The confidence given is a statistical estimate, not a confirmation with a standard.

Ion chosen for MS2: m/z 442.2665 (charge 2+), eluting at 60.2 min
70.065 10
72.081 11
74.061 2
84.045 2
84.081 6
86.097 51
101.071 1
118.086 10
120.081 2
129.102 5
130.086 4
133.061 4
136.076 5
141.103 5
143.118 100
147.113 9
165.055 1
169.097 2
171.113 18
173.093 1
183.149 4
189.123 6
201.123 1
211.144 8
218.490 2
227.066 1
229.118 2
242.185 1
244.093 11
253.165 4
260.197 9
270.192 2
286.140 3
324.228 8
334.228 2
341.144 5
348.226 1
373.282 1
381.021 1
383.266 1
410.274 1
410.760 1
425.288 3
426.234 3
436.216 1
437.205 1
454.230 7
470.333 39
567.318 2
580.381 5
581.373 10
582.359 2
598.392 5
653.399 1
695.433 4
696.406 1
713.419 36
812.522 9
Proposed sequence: GLDQPLLK
Posterior probability: 99%
Modifications: none
Elemental formula: C40H70N10O12
Calculated monoisotopic mass: 882.5175 Da
Matched intensity: 76%
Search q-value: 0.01
Organism: Homo sapiens
Precursor neutral mass: 882.518 Da
Explained peaks: 143.118 -> a2; 86.097 -> L/I immonium; 470.333 -> y4; 713.419 -> y6; 171.113 -> b2; 244.093 -> int. DQ; 70.065 -> P immonium; 147.113 -> y1; 260.197 -> y2; 324.228 -> int. PLL; 211.144 -> int. PL; 454.230 -> int. LDQP; 84.081 -> K-NH3 immonium; 341.144 -> int. DQP; 598.392 -> y5; 129.102 -> y1-H2O; 130.086 -> y1-NH3; 183.149 -> int. PL-CO; 286.140 -> b3; 84.045 -> Q-NH3 immonium; 229.118 -> int. LD; 373.282 -> y3; 201.123 -> int. LD-CO; 242.185 -> y2-H2O; 101.071 -> Q immonium

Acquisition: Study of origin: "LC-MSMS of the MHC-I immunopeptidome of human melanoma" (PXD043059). The analysed material came from Homo sapiens. Sample details: extract: MHC class I immunoprecipitated peptides. These are peptides measured without any protease digest. Analysis was carried out on orbitrap.